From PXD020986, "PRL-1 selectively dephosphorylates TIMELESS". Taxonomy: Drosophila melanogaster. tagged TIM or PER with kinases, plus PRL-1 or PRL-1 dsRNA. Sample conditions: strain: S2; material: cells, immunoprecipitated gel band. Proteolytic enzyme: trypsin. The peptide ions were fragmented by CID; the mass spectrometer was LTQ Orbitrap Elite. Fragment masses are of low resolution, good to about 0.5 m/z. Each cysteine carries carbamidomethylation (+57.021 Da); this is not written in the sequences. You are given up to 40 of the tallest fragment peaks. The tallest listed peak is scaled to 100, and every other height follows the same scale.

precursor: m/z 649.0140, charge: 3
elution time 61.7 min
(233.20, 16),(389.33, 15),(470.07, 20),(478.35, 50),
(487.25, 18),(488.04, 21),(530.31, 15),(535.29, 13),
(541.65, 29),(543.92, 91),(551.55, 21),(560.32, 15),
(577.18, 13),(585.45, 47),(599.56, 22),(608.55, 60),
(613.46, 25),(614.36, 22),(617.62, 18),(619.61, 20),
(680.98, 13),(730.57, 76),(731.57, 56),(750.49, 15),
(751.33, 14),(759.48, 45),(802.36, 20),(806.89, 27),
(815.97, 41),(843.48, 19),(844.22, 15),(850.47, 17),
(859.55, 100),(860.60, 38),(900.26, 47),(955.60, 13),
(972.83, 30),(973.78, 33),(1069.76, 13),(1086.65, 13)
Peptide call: GGNSLRPYQLEGLNWLK
Est. probability: 99%
Elemental formula: C88H137N25O25 | Calculated mass: 1944.0217 Da | Mass error: -0.8 ppm | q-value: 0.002 | Protein: Kismet, isoform C (kis, B7Z002) | Position in protein: 2025-2041 | Taxon: Drosophila melanogaster | Measured neutral mass: 1944.020 Da
Matched peaks:
560.32 y4
730.57 y6
859.55 y7
972.83 y8
680.98 y11²⁺
585.45 b6
1086.65 b10
543.92 b10²⁺
608.55 b11²⁺
843.48 b15²⁺
900.26 b16²⁺
599.56 b11-H2O²⁺
487.25 y8²⁺ or b9²⁺
955.60 b9-H2O or y8-NH3
860.60 y7+i